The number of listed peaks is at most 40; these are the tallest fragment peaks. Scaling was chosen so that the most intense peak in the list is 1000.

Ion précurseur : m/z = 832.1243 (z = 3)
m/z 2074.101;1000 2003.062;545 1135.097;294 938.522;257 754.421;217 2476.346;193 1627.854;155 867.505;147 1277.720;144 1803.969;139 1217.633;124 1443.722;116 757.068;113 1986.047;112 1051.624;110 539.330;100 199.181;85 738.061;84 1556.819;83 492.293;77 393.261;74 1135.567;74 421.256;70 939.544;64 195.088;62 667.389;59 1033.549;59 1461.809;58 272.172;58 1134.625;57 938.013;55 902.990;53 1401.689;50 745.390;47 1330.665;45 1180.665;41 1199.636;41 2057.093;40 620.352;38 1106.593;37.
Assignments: 2074.101 (y20) | 2003.062 (y19) | 754.421 (y7) | 1627.854 (b16) | 867.505 (y8) | 1277.720 (y12) | 1803.969 (y17) | 1217.633 (b12) | 1443.722 (b14) | 1986.047 (y19-NH3) | 1051.624 (y10) | 539.330 (y5) | 199.181 (a2) | 1556.819 (b15) | 492.293 (b5) | 393.261 (a4) | 421.256 (b4) | 195.088 (internal-GH) | 667.389 (y6) | 1033.549 (b10) | 1461.809 (y14) | 272.172 (y2) | 938.013 (y18^2+) | 1180.665 (y11) | 1199.636 (b12-H2O) | 2057.093 (y20-NH3) | 620.352 (b6)
Best match: LIGHAQAGREPSPELALSQGPIPR
Estimated confidence: confident
Precursor error: +2.3 ppm | Share of listed intensity explained: 74% | Bond coverage: 14 of 23 | Protein match: EDE1 protein (SMACR_08160, A0A8S8ZCT8) | Location: 83-106 | Order taken from the database: L1-H4, G8-E10, P11-S12, G20-I22, P23-R24

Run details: The sample was prepared from Sordaria macrospora. The sample: strain: R19027 (wild type); genotype: wild type; genome: PRJNA391581; material: mycelium; time: 7 days; medium: BMM liquid medium; method: trypsin digestion, pH 8. Digestion: trypsin.